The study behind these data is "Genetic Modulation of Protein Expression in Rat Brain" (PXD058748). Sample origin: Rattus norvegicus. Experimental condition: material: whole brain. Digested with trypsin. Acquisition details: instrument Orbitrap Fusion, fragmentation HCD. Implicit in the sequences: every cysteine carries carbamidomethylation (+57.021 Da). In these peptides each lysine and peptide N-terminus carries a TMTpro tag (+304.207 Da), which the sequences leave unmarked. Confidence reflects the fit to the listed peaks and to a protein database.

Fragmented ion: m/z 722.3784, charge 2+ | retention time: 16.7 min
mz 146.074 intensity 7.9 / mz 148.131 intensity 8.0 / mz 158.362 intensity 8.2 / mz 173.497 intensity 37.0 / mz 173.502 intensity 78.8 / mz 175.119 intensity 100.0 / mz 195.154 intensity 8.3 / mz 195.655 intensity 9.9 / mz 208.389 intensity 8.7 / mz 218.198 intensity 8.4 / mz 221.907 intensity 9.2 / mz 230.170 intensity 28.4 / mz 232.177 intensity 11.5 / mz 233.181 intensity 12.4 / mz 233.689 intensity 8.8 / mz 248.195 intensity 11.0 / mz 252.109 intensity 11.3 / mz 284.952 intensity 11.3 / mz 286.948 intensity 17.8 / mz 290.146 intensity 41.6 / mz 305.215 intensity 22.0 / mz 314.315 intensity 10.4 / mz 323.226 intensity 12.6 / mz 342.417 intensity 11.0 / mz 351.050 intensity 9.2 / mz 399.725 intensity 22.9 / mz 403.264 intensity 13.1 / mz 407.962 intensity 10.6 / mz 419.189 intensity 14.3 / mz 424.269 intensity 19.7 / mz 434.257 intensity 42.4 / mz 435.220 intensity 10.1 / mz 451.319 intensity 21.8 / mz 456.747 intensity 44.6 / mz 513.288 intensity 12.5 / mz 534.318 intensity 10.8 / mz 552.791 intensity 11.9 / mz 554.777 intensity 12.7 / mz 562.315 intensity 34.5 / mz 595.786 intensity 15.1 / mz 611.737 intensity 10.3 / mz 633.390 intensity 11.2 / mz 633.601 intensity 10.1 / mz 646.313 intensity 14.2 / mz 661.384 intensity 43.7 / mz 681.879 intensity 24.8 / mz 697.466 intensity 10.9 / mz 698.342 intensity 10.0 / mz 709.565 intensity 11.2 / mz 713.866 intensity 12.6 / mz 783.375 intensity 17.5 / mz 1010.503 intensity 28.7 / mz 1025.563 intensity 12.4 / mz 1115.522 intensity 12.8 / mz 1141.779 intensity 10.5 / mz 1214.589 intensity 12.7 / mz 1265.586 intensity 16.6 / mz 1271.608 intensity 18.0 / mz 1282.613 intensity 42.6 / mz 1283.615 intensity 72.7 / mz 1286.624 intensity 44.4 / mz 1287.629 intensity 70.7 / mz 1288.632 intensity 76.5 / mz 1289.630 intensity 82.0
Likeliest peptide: EQVHNLEDR
Probability correct: 0.99
Runners-up: none close
Formula: C54[13C]7H99N17[15N]2O21
Theoretical neutral mass: 1442.7438 Da
Precursor error: -1.1 ppm
Matched intensity: 33%
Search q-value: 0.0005
Precursor neutral mass: 1442.742 Da
Order not shown by the fragments: none
Peak identities:
mz 146.074 intensity 7.9 unassigned / mz 148.131 intensity 8.0 unassigned / mz 158.362 intensity 8.2 unassigned / mz 173.497 intensity 37.0 unassigned / mz 173.502 intensity 78.8 unassigned / mz 175.119 intensity 100.0 y1 / mz 195.154 intensity 8.3 unassigned / mz 195.655 intensity 9.9 unassigned / mz 208.389 intensity 8.7 unassigned / mz 218.198 intensity 8.4 unassigned / mz 221.907 intensity 9.2 unassigned / mz 230.170 intensity 28.4 unassigned / mz 232.177 intensity 11.5 unassigned / mz 233.181 intensity 12.4 unassigned / mz 233.689 intensity 8.8 unassigned / mz 248.195 intensity 11.0 unassigned / mz 252.109 intensity 11.3 unassigned / mz 284.952 intensity 11.3 unassigned / mz 286.948 intensity 17.8 unassigned / mz 290.146 intensity 41.6 y2 / mz 305.215 intensity 22.0 tag ion / mz 314.315 intensity 10.4 unassigned / mz 323.226 intensity 12.6 unassigned / mz 342.417 intensity 11.0 unassigned / mz 351.050 intensity 9.2 unassigned / mz 399.725 intensity 22.9 b4^2 / mz 403.264 intensity 13.1 unassigned / mz 407.962 intensity 10.6 unassigned / mz 419.189 intensity 14.3 y3 / mz 424.269 intensity 19.7 unassigned / mz 434.257 intensity 42.4 b1 / mz 435.220 intensity 10.1 unassigned / mz 451.319 intensity 21.8 unassigned / mz 456.747 intensity 44.6 b5^2 / mz 513.288 intensity 12.5 b6^2 / mz 534.318 intensity 10.8 a2 / mz 552.791 intensity 11.9 unassigned / mz 554.777 intensity 12.7 unassigned / mz 562.315 intensity 34.5 b2 / mz 595.786 intensity 15.1 unassigned / mz 611.737 intensity 10.3 unassigned / mz 633.390 intensity 11.2 a3 / mz 633.601 intensity 10.1 unassigned / mz 646.313 intensity 14.2 y5 / mz 661.384 intensity 43.7 b3 / mz 681.879 intensity 24.8 unassigned / mz 697.466 intensity 10.9 unassigned / mz 698.342 intensity 10.0 unassigned / mz 709.565 intensity 11.2 unassigned / mz 713.866 intensity 12.6 precursor-17^2 / mz 783.375 intensity 17.5 y6 / mz 1010.503 intensity 28.7 y8 / mz 1025.563 intensity 12.4 b6 / mz 1115.522 intensity 12.8 unassigned / mz 1141.779 intensity 10.5 unassigned / mz 1214.589 intensity 12.7 unassigned / mz 1265.586 intensity 16.6 unassigned / mz 1271.608 intensity 18.0 unassigned / mz 1282.613 intensity 42.6 unassigned / mz 1283.615 intensity 72.7 unassigned / mz 1286.624 intensity 44.4 unassigned / mz 1287.629 intensity 70.7 unassigned / mz 1288.632 intensity 76.5 unassigned / mz 1289.630 intensity 82.0 unassigned